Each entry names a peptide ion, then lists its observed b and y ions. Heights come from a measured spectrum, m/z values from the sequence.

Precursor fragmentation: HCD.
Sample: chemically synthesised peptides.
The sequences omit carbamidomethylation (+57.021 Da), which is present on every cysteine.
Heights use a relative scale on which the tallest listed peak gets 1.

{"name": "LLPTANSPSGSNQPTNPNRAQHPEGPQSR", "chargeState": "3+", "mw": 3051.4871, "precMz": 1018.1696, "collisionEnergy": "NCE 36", "mz_values": [175.119,227.175,262.151,487.262,544.284,673.326,688.843,737.369,770.379,794.390,844.914,893.441,907.438,957.470,1014.491,1035.497,1058.007,1086.518,1106.534,1130.034,1178.561,1222.077,1279.098,1314.617,1365.140], "intensity_values": [0.13,0.10,0.03,0.06,0.68,0.06,0.03,0.22,0.57,0.07,0.04,0.48,0.16,0.08,0.10,0.05,0.07,0.15,0.06,0.12,1.00,0.28,0.25,0.25,0.10], "ion": ["y1","b2","y2","y4","y5","y6","y12^2","y13^2","y7","y14^2","y15^2","y16^2","y8","y17^2","y18^2","y9","y19^2","y20^2","y10","y21^2","y22^2","y23^2","y24^2","y25^2","y26^2"]}

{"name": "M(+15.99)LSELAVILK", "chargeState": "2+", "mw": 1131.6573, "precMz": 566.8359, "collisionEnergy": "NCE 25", "mz_values": [147.113,260.197,261.127,328.739,348.159,373.281,436.776,472.349,477.201,493.318,543.386,590.285,656.471,661.323,760.391,785.513,872.545,873.475,985.629,986.559], "intensity_values": [0.08,0.12,0.51,0.01,0.09,0.16,0.01,0.08,0.05,0.01,0.16,0.03,0.14,0.03,0.06,0.20,1.00,0.03,0.08,0.01], "ion": ["y1","y2","b2","y6^2","b3","y3","y8^2","y4","b4","y9^2","y5","b5","y6","b6","b7","y7","y8","b8","y9","b9"]}

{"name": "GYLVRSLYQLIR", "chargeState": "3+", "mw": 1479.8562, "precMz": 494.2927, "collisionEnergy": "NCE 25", "mz_values": [175.119,201.147,221.092,265.176,288.203,295.176,334.176,338.692,346.708,395.235,401.287,433.245,476.766,524.817,529.346,540.795,574.351,589.346,597.338,630.893,676.378,692.409,712.425,789.462,805.493,892.525,952.525,1080.584], "intensity_values": [0.02,0.01,0.11,0.01,0.03,0.01,0.04,0.01,0.02,0.01,0.08,0.01,0.01,0.07,0.11,0.01,0.42,0.01,0.01,1.00,0.01,0.07,0.01,0.05,0.01,0.01,0.02,0.01], "ion": ["y1","y3^2","b2","y4^2","y2","b5^2","b3","b6^2","y5^2","b7^2","y3","b4","b8^2","y8^2","y4","b9^2","y9^2","b5","b10^2","y10^2","b6","y5","y11^2","b7","y6","y7","b8","b9"]}

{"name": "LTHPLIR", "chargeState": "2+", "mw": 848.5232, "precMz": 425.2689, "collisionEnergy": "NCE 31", "mz_values": [175.119,215.139,249.674,288.203,318.203,352.198,368.727,401.287,498.340,635.399,736.446], "intensity_values": [0.11,0.03,0.05,0.01,0.35,0.07,0.05,0.03,1.00,0.15,0.04], "ion": ["y1","b2","y4^2","y2","y5^2","b3","y6^2","y3","y4","y5","y6"]}

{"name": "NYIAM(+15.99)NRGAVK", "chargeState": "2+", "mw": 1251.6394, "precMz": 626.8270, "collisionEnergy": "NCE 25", "mz_values": [147.113,246.181,278.114,374.240,391.198,488.274,504.240,791.419,862.456,975.540,1007.473,1106.541], "intensity_values": [1.00,0.22,0.54,0.15,0.70,0.35,0.20,0.15,0.64,0.27,0.23,0.49], "ion": ["y1","y2","b2","y4","b3","y9^2","b9^2","y7","y8","y9","b9","b10"]}

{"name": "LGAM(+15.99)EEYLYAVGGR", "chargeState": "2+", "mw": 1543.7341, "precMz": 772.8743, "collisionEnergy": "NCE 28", "mz_values": [171.113,175.119,232.140,242.150,289.162,388.230,389.185,459.267,518.228,622.331,647.271,652.303,687.822,716.332,735.415,810.334,898.478,923.418,1027.521,1086.481,1156.563,1256.587,1303.599,1374.636,1431.657], "intensity_values": [0.19,0.07,0.08,0.31,1.00,0.45,0.33,0.74,0.14,0.94,0.17,0.20,0.06,0.04,0.75,0.21,0.96,0.12,0.57,0.07,0.60,0.06,0.09,0.03,0.08], "ion": ["b2","y1","y2","b3","y3","y4","b4","y5","b5","y6","b6","y11^2","y12^2","y13^2","y7","b7","y8","b8","y9","b9","y10","b11","y11","y12","y13"]}

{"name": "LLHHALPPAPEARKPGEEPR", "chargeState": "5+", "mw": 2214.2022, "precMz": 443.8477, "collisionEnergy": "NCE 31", "mz_values": [175.119,227.175,251.150,272.172,286.669,342.669,343.211,347.193,364.234,391.737,401.214,422.558,440.264,446.237,475.782,478.588,484.767,501.293,510.939,520.286,530.257,572.330,584.807,587.278,617.999,633.333,668.852,684.331,685.414,717.378,765.905,812.426,822.447], "intensity_values": [0.04,0.02,0.05,0.38,0.11,0.02,0.12,0.16,0.07,0.08,0.04,0.48,0.01,0.06,0.01,0.28,0.01,0.08,0.73,0.18,0.01,0.38,0.11,0.01,0.01,1.00,0.25,0.04,0.13,0.53,0.04,0.02,0.01], "ion": ["y1","b2","b4^2","y2","b5^2","y6^2","b6^2","y9^3","b3","b7^2","y3","y11^3","b8^2","y12^3","b9^2","y13^3","y8^2","b4","y14^3","y9^2","y4","b5","y10^2","y5","y17^3","y11^2","y12^2","y6","b6","y13^2","y14^2","y7","y15^2"]}

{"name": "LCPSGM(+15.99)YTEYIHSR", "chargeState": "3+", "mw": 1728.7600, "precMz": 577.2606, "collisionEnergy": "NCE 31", "mz_values": [175.119,200.109,262.151,274.122,338.182,399.210,453.227,458.207,512.294,534.759,608.277,636.788,675.357,680.304,728.830,804.400,808.845,905.448,1068.511,1215.546,1272.568,1359.600], "intensity_values": [0.13,0.02,0.14,0.40,0.08,0.29,0.02,0.15,0.15,0.04,0.04,0.12,0.20,0.18,1.00,0.17,0.07,0.21,0.18,0.03,0.06,0.05], "ion": ["y1","y3^2","y2","b2","y5^2","y3","y7^2","b4","y4","y8^2","y9^2","y10^2","y5","y11^2","y12^2","y6","y13^2","y7","y8","y9","y10","y11"]}

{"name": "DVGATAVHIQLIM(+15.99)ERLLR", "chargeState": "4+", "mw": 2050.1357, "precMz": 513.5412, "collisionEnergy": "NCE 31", "mz_values": [175.119,215.103,272.124,279.198,343.161,343.719,401.287,479.950,512.973,530.321,536.652,570.335,594.014,594.350,613.021,650.892,719.422,768.956,804.474,854.998], "intensity_values": [0.10,0.27,0.10,0.01,0.02,0.01,0.01,0.31,0.13,0.05,0.12,0.33,0.10,0.28,1.00,0.33,0.57,0.21,0.13,0.08], "ion": ["y1","b2","b3","y4^2","b4","y5^2","y3","y11^3","y12^3","y8^2","y13^3","y14^3","y15^3","y9^2","y16^3","y10^2","y11^2","y12^2","y13^2","y14^2"]}

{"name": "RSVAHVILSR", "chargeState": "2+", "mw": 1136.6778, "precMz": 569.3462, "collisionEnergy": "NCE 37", "mz_values": [175.119,244.140,262.151,276.156,325.690,343.209,362.727,375.235,382.232,398.245,414.246,438.774,447.780,482.290,488.319,491.296,551.305,587.388,650.373,724.446,763.457,795.484,876.541,894.552,963.573,981.584], "intensity_values": [0.87,0.09,0.17,0.78,1.00,0.05,0.13,0.13,0.41,0.07,0.13,0.12,0.03,0.06,0.24,0.12,0.59,0.28,0.38,0.25,0.26,0.29,0.16,0.28,0.22,0.62], "ion": ["y1","b2","y2","b5^2","b6^2","b3","y6^2","y3","b7^2","y7^2","b4","b8^2","y8^2","b9^2","y4","y9^2","b5","y5","b6","y6","b7","y7","b8","y8","b9","y9"]}

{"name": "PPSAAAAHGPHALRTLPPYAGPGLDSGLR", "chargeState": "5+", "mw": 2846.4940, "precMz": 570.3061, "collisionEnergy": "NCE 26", "mz_values": [175.119,195.113,274.145,288.203,330.687,345.224,380.690,407.725,429.217,432.257,436.235,471.754,495.256,497.746,516.951,533.265,547.283,549.302,566.293,581.653,636.008,650.338,659.687,660.367,678.694,703.352,717.389,718.381,730.052,761.410,767.747,774.923,814.442,823.450,871.463,942.500,953.508,989.026,1017.537], "intensity_values": [0.03,0.01,0.02,0.02,0.01,0.07,0.01,0.59,0.03,0.27,0.19,0.02,0.02,0.02,0.29,0.02,0.53,0.28,0.02,0.14,0.52,0.02,0.42,0.43,1.00,0.02,0.37,0.13,0.32,0.01,0.01,0.15,0.15,0.01,0.11,0.03,0.07,0.04,0.08], "ion": ["y1","b2","y5^2","y2","y6^2","y3","b9^2","y8^2","b10^2","y4","y9^2","y10^2","b6","b11^2","b16^3","b12^2","y5","b17^3","b7","b18^3","b19^3","y13^2","b20^3","y6","b21^3","b8","y7","b15^2","b23^3","y22^3","b24^3","b16^2","y8","b17^2","y9","y10","b19^2","b20^2","b21^2"]}

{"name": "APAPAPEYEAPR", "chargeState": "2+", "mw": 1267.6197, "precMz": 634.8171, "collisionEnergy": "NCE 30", "mz_values": [169.097,175.119,240.134,272.172,337.187,343.209,408.224,431.209,466.727,472.251,515.254,550.772,599.299,634.320,635.315,764.357,861.410,932.447,1029.500,1100.537], "intensity_values": [0.20,0.05,0.13,0.02,0.04,0.02,0.04,0.19,0.03,0.02,0.21,0.06,0.05,0.70,1.00,0.03,0.21,0.04,0.20,0.07], "ion": ["b2","y1","b3","y2","b4","y3","b5","y7^2","y8^2","y4","y9^2","y10^2","y11^2","b7","y5","y6","y7","y8","y9","y10"]}

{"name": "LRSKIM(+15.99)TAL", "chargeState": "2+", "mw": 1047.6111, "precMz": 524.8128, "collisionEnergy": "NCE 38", "mz_values": [132.102,203.139,270.192,299.705,304.187,357.224,373.223,423.747,459.266,468.271,485.319,598.404,745.439,846.487,917.524,935.534], "intensity_values": [0.45,0.51,0.31,0.11,0.09,0.14,0.18,0.24,0.27,0.27,0.87,1.00,0.45,0.04,0.05,0.04], "ion": ["y1","y2","b2","b5^2","y3","b3","b6^2","b7^2","b8^2","y8^2","b4","b5","b6","b7","b8","y8"]}

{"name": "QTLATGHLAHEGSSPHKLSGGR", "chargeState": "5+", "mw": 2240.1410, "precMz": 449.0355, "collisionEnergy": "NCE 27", "mz_values": [175.119,230.114,284.500,289.162,309.190,376.194,377.720,404.542,426.246,435.218,450.229,469.762,473.908,489.278,511.602,513.278,541.789,557.289,572.304,576.296,606.310,609.978,617.373,633.658,674.839,710.358,766.900], "intensity_values": [0.06,0.07,0.03,0.10,0.28,0.55,0.12,0.04,0.25,0.06,0.22,0.07,0.12,1.00,0.31,0.12,0.55,0.39,0.05,0.63,0.38,0.71,0.19,0.66,0.17,0.13,0.08], "ion": ["y1","b2","y8^3","y3","y6^2","y4","y7^2","y12^3","y8^2","b13^3","y13^3","y9^2","y14^3","y5","y15^3","y10^2","y11^2","y16^3","b6","y17^3","y12^2","y18^3","y6","y19^3","y13^2","y14^2","y15^2"]}